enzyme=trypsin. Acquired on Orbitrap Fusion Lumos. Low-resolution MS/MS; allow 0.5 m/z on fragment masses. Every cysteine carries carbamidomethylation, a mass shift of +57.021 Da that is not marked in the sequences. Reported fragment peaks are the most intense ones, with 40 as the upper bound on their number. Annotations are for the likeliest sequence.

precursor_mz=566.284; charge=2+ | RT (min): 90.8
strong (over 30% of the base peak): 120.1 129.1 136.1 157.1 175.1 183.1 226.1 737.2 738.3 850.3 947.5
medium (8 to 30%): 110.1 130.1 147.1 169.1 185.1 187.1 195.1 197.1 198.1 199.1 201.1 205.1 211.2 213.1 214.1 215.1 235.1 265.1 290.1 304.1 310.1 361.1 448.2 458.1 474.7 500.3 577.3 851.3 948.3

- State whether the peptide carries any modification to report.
  None to report.

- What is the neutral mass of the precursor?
  Take the m/z, subtract 1.00728, multiply what remains by 2, and you get 1130.553 Da.

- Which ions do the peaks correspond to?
  157.1 (a_2) | 175.1 (y_1) | 185.1 (b_2) | 265.1 (b_3-NH3) | 361.1 (y_2) | 448.2 (y_3) | 474.7 (y_7++) | 577.3 (y_4) | 737.2 (y_5) | 738.3 (y_5 M+1) | 850.3 (y_6) | 851.3 (y_6 M+1) | 947.5 (y_7) | 948.3 (y_7 M+1)

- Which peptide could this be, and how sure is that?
  ALPICESWR (0.99)

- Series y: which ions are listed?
  y1, y2, y3, y4, y5, y6 and y7.

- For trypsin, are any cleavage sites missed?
  Missed cleavages: none.

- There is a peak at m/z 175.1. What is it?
  At m/z 175.1 the ion is y_1, which denotes the last residue (R), charge 1+.